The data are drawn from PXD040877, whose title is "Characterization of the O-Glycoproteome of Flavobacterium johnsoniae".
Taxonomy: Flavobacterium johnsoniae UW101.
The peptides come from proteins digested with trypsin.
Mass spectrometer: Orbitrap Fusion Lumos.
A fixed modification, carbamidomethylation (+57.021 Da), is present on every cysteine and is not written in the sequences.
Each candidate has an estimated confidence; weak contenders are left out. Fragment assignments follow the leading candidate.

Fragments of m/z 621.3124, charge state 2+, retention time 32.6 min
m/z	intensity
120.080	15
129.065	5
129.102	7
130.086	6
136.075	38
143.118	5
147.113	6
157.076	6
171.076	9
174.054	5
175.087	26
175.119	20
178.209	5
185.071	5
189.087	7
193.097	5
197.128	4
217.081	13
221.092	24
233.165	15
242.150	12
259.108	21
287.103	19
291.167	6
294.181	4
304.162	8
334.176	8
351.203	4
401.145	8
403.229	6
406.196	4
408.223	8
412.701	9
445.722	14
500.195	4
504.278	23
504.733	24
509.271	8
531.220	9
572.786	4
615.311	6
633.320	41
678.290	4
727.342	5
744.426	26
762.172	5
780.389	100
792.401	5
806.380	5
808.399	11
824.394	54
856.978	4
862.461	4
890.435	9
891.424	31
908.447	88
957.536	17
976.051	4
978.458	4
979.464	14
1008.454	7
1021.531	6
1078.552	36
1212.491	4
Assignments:
175.119  y1+ +R
304.162  y2+ +E
403.229  y3+ +V
504.278  y4+ +T
633.320  y5+ +E
780.389  y6+ +F
908.447  y7+ +Q
1021.531  y8+ +I
1078.552  y9+ +G
221.092  b2+ +YG
334.176  b3+ +I
615.311  y5-H2O+
890.435  y7-H2O+
891.424  y7-NH3+
445.722  y7-H2O++
193.097  a2+
242.150  int(IQ)
120.080  imm. F
136.075  imm. Y
Hits: {"YGIQFETVER": "99%"}
Chemical formula: C56H84N14O18
Theoretical neutral mass: 1240.6088 Da
Precursor mass error: +1.2 ppm
Intensity explained: 53%
Bonds covered: 9 of 9
From protein: DNA ligase (ligA, A5FE87)
Location: 574-583
Organism: Flavobacterium johnsoniae
Observed mass: 1240.610 Da